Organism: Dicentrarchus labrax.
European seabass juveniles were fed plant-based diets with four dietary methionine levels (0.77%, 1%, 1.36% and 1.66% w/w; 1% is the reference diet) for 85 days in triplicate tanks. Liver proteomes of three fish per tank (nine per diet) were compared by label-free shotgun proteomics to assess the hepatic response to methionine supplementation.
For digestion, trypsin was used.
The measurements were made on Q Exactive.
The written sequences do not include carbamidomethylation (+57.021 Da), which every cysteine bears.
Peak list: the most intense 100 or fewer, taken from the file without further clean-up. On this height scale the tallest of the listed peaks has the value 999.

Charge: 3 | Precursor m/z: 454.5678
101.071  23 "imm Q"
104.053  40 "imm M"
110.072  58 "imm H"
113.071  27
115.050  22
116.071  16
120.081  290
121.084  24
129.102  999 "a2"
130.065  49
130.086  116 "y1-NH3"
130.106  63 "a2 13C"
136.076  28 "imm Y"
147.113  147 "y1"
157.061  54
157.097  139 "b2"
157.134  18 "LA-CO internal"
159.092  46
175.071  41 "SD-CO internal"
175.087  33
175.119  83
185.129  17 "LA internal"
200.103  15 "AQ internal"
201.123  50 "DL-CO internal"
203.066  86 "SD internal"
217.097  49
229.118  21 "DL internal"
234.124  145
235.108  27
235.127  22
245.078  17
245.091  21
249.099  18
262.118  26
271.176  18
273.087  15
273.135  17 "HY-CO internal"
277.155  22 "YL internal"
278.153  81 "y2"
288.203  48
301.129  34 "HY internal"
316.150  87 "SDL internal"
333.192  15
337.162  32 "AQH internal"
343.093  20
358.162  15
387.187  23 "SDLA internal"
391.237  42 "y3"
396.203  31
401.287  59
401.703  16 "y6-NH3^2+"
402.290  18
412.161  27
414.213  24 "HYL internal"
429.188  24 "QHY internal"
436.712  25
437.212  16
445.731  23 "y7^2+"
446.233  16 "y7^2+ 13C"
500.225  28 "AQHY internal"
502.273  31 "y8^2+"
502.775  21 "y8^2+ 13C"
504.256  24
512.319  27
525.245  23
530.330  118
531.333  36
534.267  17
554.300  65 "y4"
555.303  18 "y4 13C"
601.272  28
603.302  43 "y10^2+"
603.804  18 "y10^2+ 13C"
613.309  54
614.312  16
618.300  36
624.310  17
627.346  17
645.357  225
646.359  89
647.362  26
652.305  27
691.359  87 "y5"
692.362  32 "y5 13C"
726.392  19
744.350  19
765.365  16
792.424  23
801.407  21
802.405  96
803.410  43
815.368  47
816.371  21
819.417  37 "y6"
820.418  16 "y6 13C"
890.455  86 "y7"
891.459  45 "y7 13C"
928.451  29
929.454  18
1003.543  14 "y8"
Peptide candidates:
- GVSDLAQHYLMK (prob. 0.99)
Modified residues: none | Molecular formula: C60H96N16O18S | Precursor error: +0.5 ppm | Matched intensity: 54% | Backbone bonds with an ion: 9 of 11 | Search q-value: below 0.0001 | From protein: T-complex protein 1 subunit gamma (cct3, A0A8P4GF24) | Observed mass: 1360.682 Da | Residues the ladder does not order: G1-V2, S3-D4
Apparently also in the isolation window: NFDEILR [z=2] - y1 175.119, b2 262.118, y2 288.203, y3 401.287, y4 530.330, y5 645.357, y6 792.424